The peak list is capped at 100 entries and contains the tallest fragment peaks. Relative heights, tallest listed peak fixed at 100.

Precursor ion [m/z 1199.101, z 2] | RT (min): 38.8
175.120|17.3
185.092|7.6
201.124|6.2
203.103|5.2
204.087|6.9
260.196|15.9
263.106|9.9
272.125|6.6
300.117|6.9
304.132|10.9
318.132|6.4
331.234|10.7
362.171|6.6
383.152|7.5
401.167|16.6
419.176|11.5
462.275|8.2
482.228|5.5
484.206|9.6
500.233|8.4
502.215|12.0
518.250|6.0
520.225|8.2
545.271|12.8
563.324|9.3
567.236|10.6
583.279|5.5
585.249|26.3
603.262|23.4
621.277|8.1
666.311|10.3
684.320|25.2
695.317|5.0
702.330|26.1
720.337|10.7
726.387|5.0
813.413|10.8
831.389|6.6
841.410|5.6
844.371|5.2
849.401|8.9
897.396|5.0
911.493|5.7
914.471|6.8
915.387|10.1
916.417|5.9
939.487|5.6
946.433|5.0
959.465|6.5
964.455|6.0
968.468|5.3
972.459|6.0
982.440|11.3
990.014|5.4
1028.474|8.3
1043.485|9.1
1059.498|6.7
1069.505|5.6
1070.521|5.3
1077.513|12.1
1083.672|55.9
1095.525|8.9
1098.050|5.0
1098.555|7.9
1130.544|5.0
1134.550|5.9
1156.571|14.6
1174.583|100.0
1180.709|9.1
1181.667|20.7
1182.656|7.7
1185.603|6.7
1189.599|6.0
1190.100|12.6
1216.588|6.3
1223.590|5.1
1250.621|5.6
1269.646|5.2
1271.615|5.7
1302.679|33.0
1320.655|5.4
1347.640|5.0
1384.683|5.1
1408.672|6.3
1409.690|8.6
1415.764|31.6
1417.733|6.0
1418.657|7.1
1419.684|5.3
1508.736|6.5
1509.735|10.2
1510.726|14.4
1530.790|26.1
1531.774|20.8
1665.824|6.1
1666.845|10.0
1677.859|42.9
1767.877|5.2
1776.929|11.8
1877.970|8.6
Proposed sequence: TTSETTVFDLKPYTSYTMAIK - 0.99
Mods: none
Chemical formula: C108H169N23O36S
Calculated mass: 2396.1821 Da
Matched intensity: 53%
Backbone bonds with an ion: 17 of 20
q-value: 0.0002
Residues the ladder does not order: S3-E4, I20-K21
Ions assigned: 185.092 is b2-H2O | 201.124 is internal-TV | 203.103 is b2 | 260.196 is y2 | 272.125 is b3-H2O | 300.117 is internal-TSE-H2O | 304.132 is internal-TMA | 318.132 is internal-TSE | 331.234 is y3 | 362.171 is internal-VFD | 401.167 is b4-H2O | 419.176 is b4 | 462.275 is y4 | 502.215 is b5-H2O | 520.225 is b5 | 563.324 is y5 | 603.262 is b6-H2O | 621.277 is b6 | 702.330 is b7-H2O | 720.337 is b7 | 726.387 is y6 | 813.413 is y7 | 849.401 is b8-H2O | 914.471 is y8 | 939.487 is y16++ | 959.465 is b17-H2O++ | 968.468 is b17++ | 982.440 is b9 | 990.014 is y17++ | 1069.505 is b19++ | 1095.525 is b10 | 1098.050 is y19++ | 1098.555 is y19++ M+1 | 1156.571 is y10-H2O | 1174.583 is y10 | 1190.100 is parent-H2O++ | 1302.679 is y11 | 1320.655 is b12 | 1415.764 is y12 | 1530.790 is y13 | 1677.859 is y14 | 1776.929 is y15 | 1877.970 is y16

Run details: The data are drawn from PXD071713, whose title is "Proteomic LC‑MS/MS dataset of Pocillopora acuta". Organism(s): Pocillopora acuta. Recorded for this sample: material: whole larvae (pool of 10); time: planula larva. The proteins underwent trypsin digestion. MS instrument: Q Exactive HF | fragmentation: HCD.